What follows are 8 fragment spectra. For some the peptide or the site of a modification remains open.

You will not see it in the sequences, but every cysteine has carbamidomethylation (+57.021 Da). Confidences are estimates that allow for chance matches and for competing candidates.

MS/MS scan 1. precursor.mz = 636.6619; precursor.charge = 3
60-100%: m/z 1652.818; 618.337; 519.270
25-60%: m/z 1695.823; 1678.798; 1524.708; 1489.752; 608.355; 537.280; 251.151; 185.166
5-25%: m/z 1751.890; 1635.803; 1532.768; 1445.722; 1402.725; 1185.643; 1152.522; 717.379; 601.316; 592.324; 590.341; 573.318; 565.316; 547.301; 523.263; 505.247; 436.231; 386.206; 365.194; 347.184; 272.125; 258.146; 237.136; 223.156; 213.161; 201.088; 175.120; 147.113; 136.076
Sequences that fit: {"LVYSTDTGRIEEPK[+43.0058]EK": "long shot"}
Fragment assignments:
a2 185.166
y14 1695.823
y14-17 1678.798
Imm-Y 136.076
b2 213.161
y13 1532.768
y12 1445.722
y2-18 258.146
y1 147.113

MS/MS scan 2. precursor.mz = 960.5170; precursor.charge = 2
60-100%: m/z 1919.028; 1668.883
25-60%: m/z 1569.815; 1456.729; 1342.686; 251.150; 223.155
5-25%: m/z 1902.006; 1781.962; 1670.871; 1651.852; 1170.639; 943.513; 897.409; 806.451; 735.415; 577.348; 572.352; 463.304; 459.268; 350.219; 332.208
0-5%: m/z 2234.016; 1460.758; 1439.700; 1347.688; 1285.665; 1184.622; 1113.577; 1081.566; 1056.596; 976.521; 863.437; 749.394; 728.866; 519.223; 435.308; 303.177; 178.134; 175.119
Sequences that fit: {"HIVINGDNLHAYLGVQR via the M+1 peak": "near certain"}
Modifications: none
Fragment assignments:
parent 1919.028
y15 1668.883
y14 1569.815
y13 1456.729
a2 223.155
b2 251.150
y12 1342.686
b3-18 332.208
b3 350.219
y8 943.513
y10 1170.639
y7 806.451
y15-17 1651.852
y6 735.415
b4 463.304
y4 459.268
y16 1781.962
y5 572.352
b5 577.348
y1 175.119
b11 1184.622
b9 976.521
b7 749.394
y11 1285.665
y9 1056.596
b8 863.437
b10 1113.577
a4 435.308
y13-17 1439.700
y2 303.177
y13^2+ 728.866
b13 1460.758
b12 1347.688

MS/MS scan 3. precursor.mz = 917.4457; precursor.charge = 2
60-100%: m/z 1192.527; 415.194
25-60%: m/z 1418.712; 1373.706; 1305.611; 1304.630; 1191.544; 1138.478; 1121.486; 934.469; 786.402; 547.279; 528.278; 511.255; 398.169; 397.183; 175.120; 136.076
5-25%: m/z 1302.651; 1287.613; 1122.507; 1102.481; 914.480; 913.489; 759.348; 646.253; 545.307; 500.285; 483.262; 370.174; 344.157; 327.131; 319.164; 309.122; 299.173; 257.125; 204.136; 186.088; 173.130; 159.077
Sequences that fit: {"GLN[+0.9840]VVVLGGGDTAMDCVR": "toss-up", "QASQLAESASDTAQRGGR via the M+1 peak": "long shot"}
Fragment assignments for the leading candidate:
y1 175.120
y11 1138.478

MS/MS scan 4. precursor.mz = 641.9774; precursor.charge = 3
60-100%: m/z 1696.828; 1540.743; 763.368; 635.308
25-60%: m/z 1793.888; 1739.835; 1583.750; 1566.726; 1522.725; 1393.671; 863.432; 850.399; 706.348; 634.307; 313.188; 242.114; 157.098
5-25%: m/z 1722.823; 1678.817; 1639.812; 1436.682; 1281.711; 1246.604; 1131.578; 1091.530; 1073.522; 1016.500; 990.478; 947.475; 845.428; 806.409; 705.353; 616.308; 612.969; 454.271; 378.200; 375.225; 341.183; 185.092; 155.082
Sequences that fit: unknown

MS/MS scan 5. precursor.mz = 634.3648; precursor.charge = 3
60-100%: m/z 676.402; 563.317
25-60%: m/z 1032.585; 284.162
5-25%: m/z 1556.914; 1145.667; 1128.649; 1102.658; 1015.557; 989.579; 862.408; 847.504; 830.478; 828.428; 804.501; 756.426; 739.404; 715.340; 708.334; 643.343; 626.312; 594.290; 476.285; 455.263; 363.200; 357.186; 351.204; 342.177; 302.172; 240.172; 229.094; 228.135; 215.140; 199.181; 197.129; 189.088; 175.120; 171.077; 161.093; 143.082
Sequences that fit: {"STLLNNLLGQK[+43.0058]ISITSR": "very likely"}
Modifications: carbamylation on K11
Fragment assignments:
y5 563.317
y6 676.402
y9 1032.585
b3-18 284.162
y9-17 1015.557
internal LNN 342.177
y3 363.200
y4 476.285
y7 847.504
b3 302.172
y7-17 830.478
y10 1145.667
b2 189.088
y1 175.120
internal LLNN 455.263
internal TL 215.140
internal NN 229.094
b7-17 739.404
b7 756.426
internal TL-18 197.129
internal GQK[+43.0058] 357.186
y10-17 1128.649
a2 161.093
internal LN 228.135
b2-18 171.077
b6 643.343
b6-17 626.312

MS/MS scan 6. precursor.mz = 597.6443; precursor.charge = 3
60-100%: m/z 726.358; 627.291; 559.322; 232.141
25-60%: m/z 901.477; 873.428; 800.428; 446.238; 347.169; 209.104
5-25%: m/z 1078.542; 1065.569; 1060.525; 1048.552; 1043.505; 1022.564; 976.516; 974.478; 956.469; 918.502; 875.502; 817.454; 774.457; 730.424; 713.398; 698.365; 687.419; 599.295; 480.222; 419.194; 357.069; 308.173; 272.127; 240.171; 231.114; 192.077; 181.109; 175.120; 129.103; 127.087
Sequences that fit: {"AHVGDFVFTSK[+43.0058]LVDGR": "very likely"}
Modifications: carbamylation on K11
Fragment assignments:
b7 726.358
y5 559.322
y2 232.141
b6 627.291
y4 446.238
b2 209.104
y7-17 800.428
y3 347.169
b8 873.428
y8-17 901.477
y7 817.454
a6 599.295
b3 308.173
y6-17 713.398
y8 918.502
a7 698.365
b5 480.222
y9-17 1048.552
y6 730.424
y1 175.120
b9 974.478
b9-18 956.469
b10-18 1043.505
y9 1065.569
a2 181.109
internal VGD 272.127
internal VGDF 419.194

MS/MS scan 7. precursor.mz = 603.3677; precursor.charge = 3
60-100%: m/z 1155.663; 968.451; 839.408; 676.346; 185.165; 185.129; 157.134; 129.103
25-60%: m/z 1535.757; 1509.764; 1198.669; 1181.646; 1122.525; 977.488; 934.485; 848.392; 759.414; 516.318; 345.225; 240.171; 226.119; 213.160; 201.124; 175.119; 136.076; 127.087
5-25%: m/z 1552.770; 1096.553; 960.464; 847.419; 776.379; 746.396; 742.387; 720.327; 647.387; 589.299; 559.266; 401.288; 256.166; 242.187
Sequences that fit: {"ALALLKPILEDEK[+43.0058]ALK": "long shot"}
Fragment assignments:
a2 157.134
y1-18 129.103
b2 185.129
y10 1198.669
y10-17 1181.646
b3 256.166
y2-18 242.187
y6 746.396

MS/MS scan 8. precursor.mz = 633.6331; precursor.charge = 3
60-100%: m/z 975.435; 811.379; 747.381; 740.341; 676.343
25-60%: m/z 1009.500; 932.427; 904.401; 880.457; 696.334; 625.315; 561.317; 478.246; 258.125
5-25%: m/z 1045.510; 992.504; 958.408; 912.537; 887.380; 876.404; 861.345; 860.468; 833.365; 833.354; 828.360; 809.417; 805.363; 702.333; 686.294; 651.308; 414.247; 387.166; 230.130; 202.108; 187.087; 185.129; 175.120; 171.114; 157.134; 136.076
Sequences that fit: {"FK[+43.0058]DHDFAAIADFGM[+15.9949]VR": "very likely"}
Modifications: carbamylation on K2 and oxidation on M14
Fragment assignments:
b8 975.435
y7 811.379
y7-64 747.381
y6 740.341
y6-64 676.343
y5 625.315
y5-64 561.317
b7 904.401
y4 478.246
y1 175.120
b8-17 958.408
y4-64 414.247
a7 876.404
b5 686.294
internal AI-28 157.134
y8-64 860.468
b7-17 887.380
a6 805.363
internal AI 185.129
b6 833.354

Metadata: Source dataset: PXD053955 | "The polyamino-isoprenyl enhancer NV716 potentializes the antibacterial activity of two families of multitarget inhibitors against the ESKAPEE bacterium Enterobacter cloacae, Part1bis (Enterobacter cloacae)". Organism of origin: Enterobacter cloacae. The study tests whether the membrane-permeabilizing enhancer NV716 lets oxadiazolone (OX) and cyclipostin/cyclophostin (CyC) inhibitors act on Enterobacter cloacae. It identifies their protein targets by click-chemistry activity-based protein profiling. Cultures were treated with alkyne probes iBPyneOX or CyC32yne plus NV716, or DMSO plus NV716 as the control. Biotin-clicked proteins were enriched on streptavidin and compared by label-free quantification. Proteins were proteolysed with trypsin. Acquired on Q Exactive Plus. The software merged each recognised isotope cluster into one peak at charge 1.